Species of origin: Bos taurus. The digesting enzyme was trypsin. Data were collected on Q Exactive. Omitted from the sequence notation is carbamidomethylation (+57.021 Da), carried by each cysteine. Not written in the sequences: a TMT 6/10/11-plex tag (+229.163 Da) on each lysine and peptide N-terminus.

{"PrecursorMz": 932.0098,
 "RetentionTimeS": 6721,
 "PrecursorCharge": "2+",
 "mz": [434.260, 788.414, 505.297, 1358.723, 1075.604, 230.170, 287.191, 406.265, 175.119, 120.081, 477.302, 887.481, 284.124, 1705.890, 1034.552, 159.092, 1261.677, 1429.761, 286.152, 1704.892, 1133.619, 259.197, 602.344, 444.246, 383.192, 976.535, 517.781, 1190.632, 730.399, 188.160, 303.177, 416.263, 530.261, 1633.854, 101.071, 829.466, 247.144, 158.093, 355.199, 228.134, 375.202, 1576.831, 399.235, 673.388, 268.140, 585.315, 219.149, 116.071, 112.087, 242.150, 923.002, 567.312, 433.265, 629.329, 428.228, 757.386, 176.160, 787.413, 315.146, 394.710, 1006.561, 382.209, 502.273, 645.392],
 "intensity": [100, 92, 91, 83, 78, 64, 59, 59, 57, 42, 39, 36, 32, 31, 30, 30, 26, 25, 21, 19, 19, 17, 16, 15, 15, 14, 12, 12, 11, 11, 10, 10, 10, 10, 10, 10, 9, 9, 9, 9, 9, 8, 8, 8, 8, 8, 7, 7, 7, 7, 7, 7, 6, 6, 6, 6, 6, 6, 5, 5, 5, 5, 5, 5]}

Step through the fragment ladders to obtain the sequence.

Neutral mass 1862.005 Da (precursor m/z 932.0098, 2+).

y series, read from the C-terminus, beginning at water plus a proton (19.018):
y1 175.119: +156.101 = R
y2 303.177: +128.058 = Q
y3 416.263: +113.086 = L/I
y5 730.399: +314.136 = tentatively Q + W, order unknown
y6 829.466: +99.067 = V
y7 976.535: +147.069 = F
y8 1075.604: +99.069 = V
y9 1190.632: +115.028 = D
y11 1358.723: +168.091 = tentatively A + P, order unknown
y12 1429.761: +71.038 = A
y13 1576.831: +147.070 = F
Taking the last y ion from MH+ leaves 286.18 = G with the terminal +229.16

b ladder, starting at 1.007 for a proton, read from the N-terminus:
b1 287.191: +286.184 = G with the terminal +229.16
b2 434.260: +147.069 = F
b3 505.297: +71.037 = A
b4 602.344: +97.047 = P
b5 673.388: +71.044 = A
b6 788.414: +115.026 = D
b7 887.481: +99.067 = V
b8 1034.552: +147.071 = F
b9 1133.619: +99.067 = V
b10 1261.677: +128.058 = Q

b 1261.677 plus y 416.263 differs from the neutral mass plus two protons by 186.08 = W

The match is the peptide GFAPADVFVQWLQR. Its calculated mass is 1862.004 Da. Telling L from I takes more than these masses.

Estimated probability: 0.99
What each peak is:
101.071  immonium Q
112.087  immonium R-NH3
120.081  immonium F
158.093  y1-NH3+
159.092  immonium W
175.119  y1+
219.149  internal VF-CO
228.134  internal VQ
230.170  intact tag
242.150  internal LQ
247.144  internal VF
259.197  a1+
284.124  internal PAD
286.152  y2-NH3+
287.191  b1+
303.177  y2+
315.146  internal QW
375.202  internal FVQ
383.192  internal PADV
399.235  y3-NH3+
406.265  a2+
416.263  y3+
428.228  internal QWL
434.260  b2+
477.302  a3+
505.297  b3+
530.261  internal PADVF
585.315  y4-NH3+
602.344  b4+
629.329  internal PADVFV
645.392  a5+
673.388  b5+
730.399  y5+
788.414  b6+
829.466  y6+
887.481  b7+
923.002  p-H2O++
976.535  y7+
1006.561  a8+
1034.552  b8+
1075.604  y8+
1133.619  b9+
1190.632  y9+
1261.677  b10+
1358.723  y11+
1429.761  y12+
1576.831  y13+